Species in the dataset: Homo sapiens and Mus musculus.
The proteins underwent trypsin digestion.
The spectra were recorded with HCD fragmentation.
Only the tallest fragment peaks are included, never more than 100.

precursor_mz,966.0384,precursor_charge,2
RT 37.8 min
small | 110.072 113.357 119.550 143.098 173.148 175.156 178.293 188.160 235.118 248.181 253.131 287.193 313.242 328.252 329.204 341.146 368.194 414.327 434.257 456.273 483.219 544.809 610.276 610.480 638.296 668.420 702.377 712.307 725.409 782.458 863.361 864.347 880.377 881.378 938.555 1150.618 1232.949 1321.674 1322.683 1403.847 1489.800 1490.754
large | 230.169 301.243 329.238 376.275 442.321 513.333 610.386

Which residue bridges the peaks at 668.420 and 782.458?
Between the peaks lies a gap of 114.038, matching asparagine (N), for which the residue mass is 114.043.

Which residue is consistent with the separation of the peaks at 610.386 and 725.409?
Between the peaks lies a gap of 115.023, matching aspartate (D), for which the residue mass is 115.027.

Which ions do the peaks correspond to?
110.07 Imm-H, 230.17 cleaved tag, 235.12 internal PH, 301.24 a1, 329.24 b1, 341.15 internal PEN, 368.19 internal PAAQ, 376.28 y1, 414.33 a2, 442.32 b2, 483.22 internal PAAQD, 513.33 y2, 610.39 y3, 668.42 b4, 725.41 y4, 782.46 b5

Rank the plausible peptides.
[+229.1629]-VIPENGPAAQDPHK[+229.1629]
Confidence in the match: high, 99%

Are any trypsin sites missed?
Zero missed sites.